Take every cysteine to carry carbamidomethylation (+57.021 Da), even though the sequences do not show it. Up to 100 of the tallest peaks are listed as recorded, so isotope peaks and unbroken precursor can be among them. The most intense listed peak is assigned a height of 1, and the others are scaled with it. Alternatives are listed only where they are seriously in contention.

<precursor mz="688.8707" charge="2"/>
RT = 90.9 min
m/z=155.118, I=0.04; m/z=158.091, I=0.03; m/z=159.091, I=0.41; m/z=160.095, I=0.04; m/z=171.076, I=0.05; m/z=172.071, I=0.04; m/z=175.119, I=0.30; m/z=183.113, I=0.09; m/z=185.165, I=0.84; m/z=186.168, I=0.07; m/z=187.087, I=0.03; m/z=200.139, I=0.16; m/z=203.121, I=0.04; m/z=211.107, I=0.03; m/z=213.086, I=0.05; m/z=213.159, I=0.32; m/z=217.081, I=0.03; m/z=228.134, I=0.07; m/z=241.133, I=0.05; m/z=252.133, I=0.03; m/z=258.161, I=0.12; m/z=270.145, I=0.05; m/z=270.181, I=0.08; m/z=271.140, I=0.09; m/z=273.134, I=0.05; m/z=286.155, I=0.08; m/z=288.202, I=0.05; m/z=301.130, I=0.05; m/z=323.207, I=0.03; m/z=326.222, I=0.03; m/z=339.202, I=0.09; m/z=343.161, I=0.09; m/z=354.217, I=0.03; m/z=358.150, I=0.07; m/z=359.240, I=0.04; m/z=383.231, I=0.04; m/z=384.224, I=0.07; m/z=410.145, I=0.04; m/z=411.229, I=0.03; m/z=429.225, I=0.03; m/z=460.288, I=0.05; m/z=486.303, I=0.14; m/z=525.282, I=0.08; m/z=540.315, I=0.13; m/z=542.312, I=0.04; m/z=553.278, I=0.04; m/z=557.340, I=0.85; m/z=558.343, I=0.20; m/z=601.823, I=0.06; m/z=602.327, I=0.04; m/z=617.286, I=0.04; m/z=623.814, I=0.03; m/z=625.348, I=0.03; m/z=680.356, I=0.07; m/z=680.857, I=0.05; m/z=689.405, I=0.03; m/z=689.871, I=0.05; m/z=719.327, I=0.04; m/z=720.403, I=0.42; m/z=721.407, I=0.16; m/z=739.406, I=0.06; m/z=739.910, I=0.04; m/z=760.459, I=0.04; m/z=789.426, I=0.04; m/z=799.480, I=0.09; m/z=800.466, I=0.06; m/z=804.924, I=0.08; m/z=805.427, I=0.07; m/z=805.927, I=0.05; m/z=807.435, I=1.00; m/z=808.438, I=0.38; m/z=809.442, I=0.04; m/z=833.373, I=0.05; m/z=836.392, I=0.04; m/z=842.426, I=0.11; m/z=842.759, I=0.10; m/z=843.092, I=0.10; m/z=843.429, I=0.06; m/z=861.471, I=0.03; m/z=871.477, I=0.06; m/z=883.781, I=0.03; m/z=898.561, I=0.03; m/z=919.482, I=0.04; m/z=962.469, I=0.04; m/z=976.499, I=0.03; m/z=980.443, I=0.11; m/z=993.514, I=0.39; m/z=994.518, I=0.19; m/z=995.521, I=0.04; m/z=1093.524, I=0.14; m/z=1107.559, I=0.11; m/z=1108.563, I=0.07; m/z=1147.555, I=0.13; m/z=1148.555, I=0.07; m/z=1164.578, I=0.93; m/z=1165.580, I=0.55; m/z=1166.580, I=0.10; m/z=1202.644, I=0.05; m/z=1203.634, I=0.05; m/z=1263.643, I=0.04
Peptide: LVGNWSYPTAIR (prob. 0.99)
PTMs: none; Elemental formula: C64H97N17O17; Protein match: Alcohol dehydrogenase 2 (SPO2609, Q5LQ86); Protein positions: 3-14; Species: Ruegeria pomeroyi
Annotation: y1-NH3 at 158.091, immonium W at 159.091, immonium W M+1 at 160.095, internal GN at 172.071, y1 at 175.119, a2 at 185.165, a2 M+1 at 186.168, b2 at 213.159, internal PTA-H2O at 252.133, internal PTA at 270.145, b3 at 270.181, internal VGN at 271.140, internal NW-CO at 273.134, y2 at 288.202, internal NW at 301.130, internal GNW at 358.150, y3 at 359.240, internal PTAI at 383.231, b4 at 384.224, y4 at 460.288, y5-NH3 at 540.315, b5-NH3 at 553.278, y5 at 557.340, y5 M+1 at 558.343, y11-NH3 2+ at 623.814, parent-NH3 2+ at 680.356, parent-NH3 2+ M+1 at 680.857, y6 at 720.403, y6 M+1 at 721.407, y7-H2O at 789.426, y7 at 807.435, y7 M+1 at 808.438, y7 M+2 at 809.442, y8 at 993.514, y8 M+1 at 994.518, y8 M+2 at 995.521, y9 at 1107.559, y9 M+1 at 1108.563, y10-NH3 at 1147.555, y10-NH3 M+1 at 1148.555, y10 at 1164.578, y10 M+1 at 1165.580, y10 M+2 at 1166.580, y11 at 1263.643

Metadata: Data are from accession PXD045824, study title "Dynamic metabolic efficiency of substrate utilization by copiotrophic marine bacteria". The study covers Alteromonas macleodii and Ruegeria pomeroyi DSS-3. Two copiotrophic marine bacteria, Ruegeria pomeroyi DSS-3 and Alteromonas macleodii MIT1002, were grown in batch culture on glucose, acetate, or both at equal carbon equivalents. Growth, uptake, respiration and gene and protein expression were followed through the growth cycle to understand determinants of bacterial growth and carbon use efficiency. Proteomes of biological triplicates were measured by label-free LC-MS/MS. Recorded for this sample: strain: DSS-3; material: cells; medium: glucose + acetate. The digestion used trypsin. Spectra from Orbitrap Fusion.